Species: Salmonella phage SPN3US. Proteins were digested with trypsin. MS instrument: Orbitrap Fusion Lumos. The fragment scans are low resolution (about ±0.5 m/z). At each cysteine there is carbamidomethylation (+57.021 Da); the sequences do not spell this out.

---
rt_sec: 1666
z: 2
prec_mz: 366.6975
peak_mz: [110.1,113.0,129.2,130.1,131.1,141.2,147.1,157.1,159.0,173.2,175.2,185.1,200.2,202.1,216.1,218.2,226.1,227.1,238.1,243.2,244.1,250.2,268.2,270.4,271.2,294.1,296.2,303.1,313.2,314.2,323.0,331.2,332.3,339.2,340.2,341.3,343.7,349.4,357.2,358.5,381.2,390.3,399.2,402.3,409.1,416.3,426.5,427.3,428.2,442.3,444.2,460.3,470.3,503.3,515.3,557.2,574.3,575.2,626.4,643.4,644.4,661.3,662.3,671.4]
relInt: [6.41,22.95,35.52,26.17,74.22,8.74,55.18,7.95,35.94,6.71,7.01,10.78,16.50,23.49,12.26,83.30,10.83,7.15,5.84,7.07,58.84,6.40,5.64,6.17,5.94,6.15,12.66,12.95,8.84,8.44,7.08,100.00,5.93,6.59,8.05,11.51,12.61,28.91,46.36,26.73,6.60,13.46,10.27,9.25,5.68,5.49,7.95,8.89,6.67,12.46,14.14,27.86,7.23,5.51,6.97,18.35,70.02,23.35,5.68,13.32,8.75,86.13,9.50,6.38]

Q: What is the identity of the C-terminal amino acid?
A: K, that is, lysine.

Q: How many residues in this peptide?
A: A total of 7 residues.

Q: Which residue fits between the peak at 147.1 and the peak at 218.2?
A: The peaks are 71.1 apart, matching alanine (A) with residue mass 71.0.

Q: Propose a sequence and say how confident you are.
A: ASNELAK
How sure: firm
Other contenders: none close

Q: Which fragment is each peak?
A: 131.1 [a2+]; 147.1 [y1+]; 159.0 [b2+]; 200.2 [y2-H2O+]; 218.2 [y2+]; 313.2 [y3-H2O+]; 331.2 [y3+]; 357.2 [precursor-H2O++]; 402.3 [b4+]; 442.3 [y4-H2O+]; 460.3 [y4+]; 515.3 [b5+]; 557.2 [y5-NH3+]; 574.3 [y5+]; 575.2 [y5+ isotope]; 661.3 [y6+]; 662.3 [y6+ isotope]

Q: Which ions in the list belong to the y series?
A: y1, y2, y3, y4, y5 and y6.

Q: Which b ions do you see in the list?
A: b2, b4 and b5.

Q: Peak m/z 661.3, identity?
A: The peak at m/z 661.3 is y6+: the last 6 residues (SNELAK), charge 1+.